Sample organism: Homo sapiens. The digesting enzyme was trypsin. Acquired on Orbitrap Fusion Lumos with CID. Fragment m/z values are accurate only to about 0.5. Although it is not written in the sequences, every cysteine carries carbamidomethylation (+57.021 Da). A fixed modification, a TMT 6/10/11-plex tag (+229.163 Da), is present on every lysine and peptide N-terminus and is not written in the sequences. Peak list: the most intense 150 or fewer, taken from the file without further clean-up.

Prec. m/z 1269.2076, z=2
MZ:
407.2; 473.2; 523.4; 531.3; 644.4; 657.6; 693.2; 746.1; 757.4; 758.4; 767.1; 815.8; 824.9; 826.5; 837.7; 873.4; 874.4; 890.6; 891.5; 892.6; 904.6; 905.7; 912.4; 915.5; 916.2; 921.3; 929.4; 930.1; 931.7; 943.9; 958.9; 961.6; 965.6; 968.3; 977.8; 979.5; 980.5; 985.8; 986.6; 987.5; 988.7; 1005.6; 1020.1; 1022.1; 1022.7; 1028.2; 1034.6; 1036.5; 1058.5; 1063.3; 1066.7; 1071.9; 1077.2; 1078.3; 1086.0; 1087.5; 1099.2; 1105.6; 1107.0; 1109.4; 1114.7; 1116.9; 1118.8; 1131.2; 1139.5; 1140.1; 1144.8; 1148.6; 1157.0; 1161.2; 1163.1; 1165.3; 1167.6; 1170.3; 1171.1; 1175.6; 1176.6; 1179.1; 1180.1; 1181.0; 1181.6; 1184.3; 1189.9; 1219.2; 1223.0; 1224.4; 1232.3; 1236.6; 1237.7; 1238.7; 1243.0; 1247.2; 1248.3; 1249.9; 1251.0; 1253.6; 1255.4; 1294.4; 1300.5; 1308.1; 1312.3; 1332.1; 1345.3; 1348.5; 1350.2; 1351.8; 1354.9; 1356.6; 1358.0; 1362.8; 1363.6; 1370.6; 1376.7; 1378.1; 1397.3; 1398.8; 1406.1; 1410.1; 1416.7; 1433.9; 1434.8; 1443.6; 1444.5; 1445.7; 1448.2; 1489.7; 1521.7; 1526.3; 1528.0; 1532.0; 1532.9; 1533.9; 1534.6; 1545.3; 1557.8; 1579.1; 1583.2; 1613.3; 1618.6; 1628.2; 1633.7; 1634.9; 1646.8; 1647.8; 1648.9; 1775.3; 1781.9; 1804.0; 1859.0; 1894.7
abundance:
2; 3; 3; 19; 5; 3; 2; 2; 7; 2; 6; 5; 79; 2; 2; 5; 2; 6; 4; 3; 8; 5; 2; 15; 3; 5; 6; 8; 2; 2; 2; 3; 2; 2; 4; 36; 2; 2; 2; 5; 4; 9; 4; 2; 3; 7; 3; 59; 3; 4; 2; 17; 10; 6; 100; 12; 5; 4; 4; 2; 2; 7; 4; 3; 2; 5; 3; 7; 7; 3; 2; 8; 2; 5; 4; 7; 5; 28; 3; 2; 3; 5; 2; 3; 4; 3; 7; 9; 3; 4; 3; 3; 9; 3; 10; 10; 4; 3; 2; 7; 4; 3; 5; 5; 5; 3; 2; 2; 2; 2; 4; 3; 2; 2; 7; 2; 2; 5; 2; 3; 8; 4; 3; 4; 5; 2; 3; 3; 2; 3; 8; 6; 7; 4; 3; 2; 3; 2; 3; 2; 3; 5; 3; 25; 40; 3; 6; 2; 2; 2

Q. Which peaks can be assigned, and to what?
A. [(890.6, "y7"), (1362.8, "y9 +KD"), (1433.9, "y10 +A"), (531.3, "b3 +EGD"), (644.4, "b4 +L"), (757.4, "b5 +L"), (904.6, "b6 +F"), (1175.6, "b9 +TVA"), (1647.8, "b11 +KD"), (824.9, "b11^2+"), (979.5, "b14^2+ +PIV"), (1036.5, "b15^2+ +N"), (1086.0, "b16^2+ +V"), (1179.1, "b17^2+ +W"), (1005.6, "b7 or y8"), (1532.9, "y11 or b10"), (758.4, "b5 13C"), (891.5, "y7 13C"), (905.7, "b6 13C"), (1176.6, "b9 13C")]

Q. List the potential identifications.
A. EGDLLFTVAKDPIVNVWY, probability 0.98

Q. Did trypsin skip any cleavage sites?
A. Yes, 1: after K10.

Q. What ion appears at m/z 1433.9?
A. Peak at m/z 1433.9, assigned y10: the last 10 residues (AKDPIVNVWY), charge 1+.

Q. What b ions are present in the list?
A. b3, b4, b5, b6, b9, b11, b14, b15, b16 and b17.

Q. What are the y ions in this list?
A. y7, y9 and y10.